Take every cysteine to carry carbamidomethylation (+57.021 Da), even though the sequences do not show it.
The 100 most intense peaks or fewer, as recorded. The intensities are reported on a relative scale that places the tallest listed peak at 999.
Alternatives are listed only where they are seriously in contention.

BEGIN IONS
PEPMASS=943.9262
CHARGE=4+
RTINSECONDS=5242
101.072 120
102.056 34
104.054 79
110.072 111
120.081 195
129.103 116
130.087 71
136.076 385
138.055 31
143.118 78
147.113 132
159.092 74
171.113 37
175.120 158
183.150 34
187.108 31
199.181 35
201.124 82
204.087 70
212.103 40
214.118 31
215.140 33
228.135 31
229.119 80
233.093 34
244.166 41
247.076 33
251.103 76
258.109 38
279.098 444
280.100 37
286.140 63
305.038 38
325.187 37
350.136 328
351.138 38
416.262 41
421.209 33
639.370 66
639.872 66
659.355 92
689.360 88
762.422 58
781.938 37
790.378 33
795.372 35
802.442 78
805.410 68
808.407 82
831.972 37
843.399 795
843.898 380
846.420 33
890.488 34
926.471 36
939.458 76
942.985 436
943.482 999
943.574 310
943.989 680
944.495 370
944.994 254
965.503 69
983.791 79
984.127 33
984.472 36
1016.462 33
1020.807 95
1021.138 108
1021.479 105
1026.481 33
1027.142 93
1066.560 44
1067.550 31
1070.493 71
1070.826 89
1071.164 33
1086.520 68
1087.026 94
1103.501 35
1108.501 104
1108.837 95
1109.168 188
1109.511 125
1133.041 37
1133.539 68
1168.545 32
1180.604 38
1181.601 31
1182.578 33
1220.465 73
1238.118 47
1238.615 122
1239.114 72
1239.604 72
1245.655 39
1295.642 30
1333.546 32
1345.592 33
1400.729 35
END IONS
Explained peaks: y1 +R (175.12), y3 +QL (416.26), y6 +TGD (689.36), y7 +L (802.44), y8 +Y (965.50), y9 +T (1066.56), y10 +N (1180.60), y15++ (846.42), y16++ +W (939.46), y19++ +SHY (1133.04), y21++ +PL (1238.12), y25+++ (983.79), y26+++ +Q (1026.48), y28+++ +DM (1108.50), b2 +YD (279.10), b3 +A (350.14), a2 (251.10), DAV internal (286.14), NPL internal (325.19), Imm-Q (101.07), Imm-M (104.05), Imm-H (110.07), Imm-Y (136.08), Imm-W (159.09), b2 isotope (280.10), b3 isotope (351.14), y25+++ isotope (984.13), y28+++ isotope (1108.84), y28+++ 2nd isotope (1109.17), y28+++ 3rd isotope (1109.51), y19++ isotope (1133.54), y10 isotope (1181.60), y21++ isotope (1238.62), y21++ 2nd isotope (1239.11)
Best match: YDAVDMQDMNNPLSHYWISSSHNTYLTGDQLR with an M+1 precursor
Posterior probability: 90%
Calculated mass: 3770.6730 Da
Intensity explained: 31%
Species: Homo sapiens

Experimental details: The biological material was derived from Homo sapiens. Sample details: material: kidney tissue; method: LC-MS/MS, Q Exactive HF. The protease used was trypsin. Dissociation method: HCD.